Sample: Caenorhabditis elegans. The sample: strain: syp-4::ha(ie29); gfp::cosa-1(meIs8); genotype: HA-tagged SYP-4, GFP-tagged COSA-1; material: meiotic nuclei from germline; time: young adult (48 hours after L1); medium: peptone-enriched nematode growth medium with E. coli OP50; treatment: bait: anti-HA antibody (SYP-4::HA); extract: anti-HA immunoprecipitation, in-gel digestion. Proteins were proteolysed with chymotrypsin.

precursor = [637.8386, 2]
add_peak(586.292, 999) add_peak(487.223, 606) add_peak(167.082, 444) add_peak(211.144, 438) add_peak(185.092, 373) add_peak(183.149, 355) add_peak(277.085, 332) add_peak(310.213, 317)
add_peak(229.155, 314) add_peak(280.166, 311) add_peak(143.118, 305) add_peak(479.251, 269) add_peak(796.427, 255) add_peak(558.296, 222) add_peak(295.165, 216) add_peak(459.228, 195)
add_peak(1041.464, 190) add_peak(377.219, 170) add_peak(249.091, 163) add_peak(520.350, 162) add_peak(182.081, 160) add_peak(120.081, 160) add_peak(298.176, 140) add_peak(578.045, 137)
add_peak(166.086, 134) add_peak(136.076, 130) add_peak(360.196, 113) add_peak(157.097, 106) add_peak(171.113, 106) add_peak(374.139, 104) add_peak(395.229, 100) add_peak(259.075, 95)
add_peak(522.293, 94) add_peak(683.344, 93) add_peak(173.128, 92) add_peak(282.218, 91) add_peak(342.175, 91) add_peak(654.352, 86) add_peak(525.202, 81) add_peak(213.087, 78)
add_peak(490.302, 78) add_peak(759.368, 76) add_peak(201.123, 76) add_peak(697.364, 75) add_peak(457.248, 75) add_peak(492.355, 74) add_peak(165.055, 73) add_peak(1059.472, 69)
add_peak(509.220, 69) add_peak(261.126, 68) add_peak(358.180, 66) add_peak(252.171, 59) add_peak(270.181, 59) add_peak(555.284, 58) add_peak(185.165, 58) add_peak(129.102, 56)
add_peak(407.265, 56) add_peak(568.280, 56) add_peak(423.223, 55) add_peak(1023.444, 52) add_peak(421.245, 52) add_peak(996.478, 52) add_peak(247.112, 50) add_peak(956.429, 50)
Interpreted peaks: 182.08 is y1 +Y, 295.17 is y2 +I, 479.25 is y4 +PS, 277.09 is b2 +M[Oxidation]E, 374.14 is b3 +P, 487.22 is b4 +I, 586.29 is b5 +V, 683.34 is b6 +P, 796.43 is b7 +L, 213.09 is b2-CH4SO, 259.08 is b2-H2O, 423.22 is b4-CH4SO, 522.29 is b5-CH4SO, 568.28 is b5-H2O, 249.09 is a2, 459.23 is a4, 558.30 is a5, 280.17 is internal LPS-H2O, 298.18 is internal LPS, 310.21 is internal PIV, 395.23 is internal PLPS, 407.27 is internal PIVP, 520.35 is internal PIVPL, 136.08 is imm Y
Top hit: M[Oxidation]EPIVPLPSIY, 99%
Chemical formula: C60H95N11O17S
Monoisotopic mass: 1273.6628 Da
Precursor error: -0.1 ppm
Matched intensity: 50%
Bond coverage: 8 of 10
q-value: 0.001
Protein: Inositol-3-phosphate synthase (inos-1, G5ED01)
Residues: 176-186
Neutral mass: 1273.663 Da